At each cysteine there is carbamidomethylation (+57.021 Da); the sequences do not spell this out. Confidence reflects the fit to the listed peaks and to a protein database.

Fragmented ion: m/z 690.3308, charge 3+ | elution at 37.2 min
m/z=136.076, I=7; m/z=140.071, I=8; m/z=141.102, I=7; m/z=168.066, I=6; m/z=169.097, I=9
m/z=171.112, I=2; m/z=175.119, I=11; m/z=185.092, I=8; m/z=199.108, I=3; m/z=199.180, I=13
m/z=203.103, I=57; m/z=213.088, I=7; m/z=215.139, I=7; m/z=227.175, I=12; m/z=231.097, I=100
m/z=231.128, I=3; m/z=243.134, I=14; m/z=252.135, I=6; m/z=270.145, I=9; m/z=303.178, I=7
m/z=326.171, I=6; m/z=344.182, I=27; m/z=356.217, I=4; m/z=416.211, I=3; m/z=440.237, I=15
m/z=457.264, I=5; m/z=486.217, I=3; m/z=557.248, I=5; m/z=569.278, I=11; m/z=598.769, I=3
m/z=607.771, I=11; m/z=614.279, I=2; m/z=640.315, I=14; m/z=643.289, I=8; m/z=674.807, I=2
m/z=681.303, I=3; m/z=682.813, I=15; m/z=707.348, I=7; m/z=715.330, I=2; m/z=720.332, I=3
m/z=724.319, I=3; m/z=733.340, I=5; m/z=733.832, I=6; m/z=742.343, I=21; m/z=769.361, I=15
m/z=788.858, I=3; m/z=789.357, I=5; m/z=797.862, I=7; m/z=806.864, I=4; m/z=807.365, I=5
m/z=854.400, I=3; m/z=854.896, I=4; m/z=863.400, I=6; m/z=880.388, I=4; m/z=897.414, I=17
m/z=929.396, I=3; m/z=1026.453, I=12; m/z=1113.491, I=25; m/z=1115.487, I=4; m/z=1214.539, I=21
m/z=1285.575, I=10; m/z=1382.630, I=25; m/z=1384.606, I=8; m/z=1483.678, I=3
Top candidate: TEILETPATSEQEAEHQR
How sure: 0.99
Modified residues: none
Molecular formula: C85H137N25O35
Share of listed intensity explained: 88%
Bond coverage: 16 of 17
From protein: Ras GTPase-activating-like protein IQGAP1 (IQGAP1, P46940)
Residues: 1405-1422
Fragment ions: 175.119 [y(1)] | 303.178 [y(2)] | 440.237 [y(3)] | 569.278 [y(4)] | 640.315 [y(5)] | 769.361 [y(6)] | 897.414 [y(7)] | 1026.453 [y(8)] | 1113.491 [y(9)] | 557.248 [y(9)^2+] | 1214.539 [y(10)] | 607.771 [y(10)^2+] | 1285.575 [y(11)] | 643.289 [y(11)^2+] | 1382.630 [y(12)] | 1483.678 [y(13)] | 742.343 [y(13)^2+] | 806.864 [y(14)^2+] | 863.400 [y(15)^2+] | 231.097 [b(2)] | 344.182 [b(3)] | 457.264 [b(4)] | 880.388 [y(7)-NH3] | 598.769 [y(10)-H2O^2+] | 682.813 [y(12)-H2O^2+] | 733.340 [y(13)-H2O^2+] | 733.832 [y(13)-NH3^2+] | 797.862 [y(14)-H2O^2+] | 854.400 [y(15)-H2O^2+] | 854.896 [y(15)-NH3^2+] | 213.088 [b(2)-H2O] | 326.171 [b(3)-H2O] | 203.103 [a(2)] | 141.102 [internal-PA-CO] | 169.097 [internal-PA] | 171.112 [internal-TP-CO] | 199.108 [internal-TP] | 199.180 [internal-IL-CO] | 215.139 [internal-EI-CO] | 227.175 [internal-IL] | 243.134 [internal-EI] | 252.135 [internal-TPA-H2O] | 270.145 [internal-TPA] | 356.217 [internal-EIL] | 486.217 [internal-PATSE] | 614.279 [internal-PATSEQ] | 807.365 [y(14)^2+ isotope]

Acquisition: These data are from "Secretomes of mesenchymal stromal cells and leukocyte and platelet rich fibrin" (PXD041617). The biological source of the sample is Homo sapiens. Experimental condition: material: L-PRF conditioned medium; extract: conditioned medium, 3 kDa ultrafiltration. The proteins had been digested by trypsin. Fragmentation was carried out by HCD, with LTQ Orbitrap Elite as the instrument.